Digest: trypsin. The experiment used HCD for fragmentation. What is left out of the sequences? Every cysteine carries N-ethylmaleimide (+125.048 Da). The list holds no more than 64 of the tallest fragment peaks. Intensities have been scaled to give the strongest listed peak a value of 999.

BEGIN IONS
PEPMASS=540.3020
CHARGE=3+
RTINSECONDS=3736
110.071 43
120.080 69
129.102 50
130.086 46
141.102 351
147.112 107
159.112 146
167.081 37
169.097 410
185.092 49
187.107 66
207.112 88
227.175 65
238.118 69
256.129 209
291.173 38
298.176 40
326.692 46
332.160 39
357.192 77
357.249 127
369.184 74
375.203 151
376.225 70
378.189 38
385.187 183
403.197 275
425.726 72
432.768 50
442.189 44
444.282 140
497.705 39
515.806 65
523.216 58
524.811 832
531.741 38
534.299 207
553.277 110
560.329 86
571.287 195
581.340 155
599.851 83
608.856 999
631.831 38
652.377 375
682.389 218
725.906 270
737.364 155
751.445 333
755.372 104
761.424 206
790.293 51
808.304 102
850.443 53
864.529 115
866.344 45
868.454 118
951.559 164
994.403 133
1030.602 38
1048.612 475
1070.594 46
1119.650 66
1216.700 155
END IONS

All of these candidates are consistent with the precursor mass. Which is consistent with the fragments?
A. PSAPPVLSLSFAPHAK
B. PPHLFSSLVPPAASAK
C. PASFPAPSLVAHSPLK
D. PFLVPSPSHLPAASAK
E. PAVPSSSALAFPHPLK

PASFPAPSLVAHSPLK, listed as C.

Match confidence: 99%
Matched peaks:
- 608.856: y(12)++
- 524.811: y(10)++
- 1048.612: y(10)
- 169.097: b(2)
- 652.377: y(6)
- 141.102: a(2)
- 751.445: y(7)
- 403.197: b(4)
- 725.906: y(14)++
- 682.389: y(13)++
- 256.129: b(3)
- 534.299: precursor-H2O+++
- 761.424: y(15)++
- 571.287: b(6)
- 385.187: b(4)-H2O
- 951.559: y(9)
- 581.340: y(5)
- 737.364: b(8)-H2O
- 1216.700: y(12)
- 375.203: a(4)
- 444.282: y(4)
- 357.249: y(3)
- 868.454: b(9)
- 864.529: y(8)
- 553.277: b(6)-H2O
- 147.112: y(1)
- 755.372: b(8)
- 560.329: y(11)++
- 599.851: y(12)-H2O++
- 376.225: y(7)++
- 238.118: b(3)-H2O
- 120.080: Imm-F
- 1119.650: y(11)
- 515.806: y(10)-H2O++
- 850.443: b(9)-H2O
- 432.768: y(8)++
- 129.102: y(1)-H2O
- 185.092: int. PS
- 326.692: y(6)++
- 130.086: y(1)-NH3
- 110.071: Imm-H
- 298.176: int. PSL
- 332.160: int. SFP
- 291.173: y(5)++
- 1030.602: y(10)-H2O
- 631.831: b(13)++
- 167.081: int. PS-H2O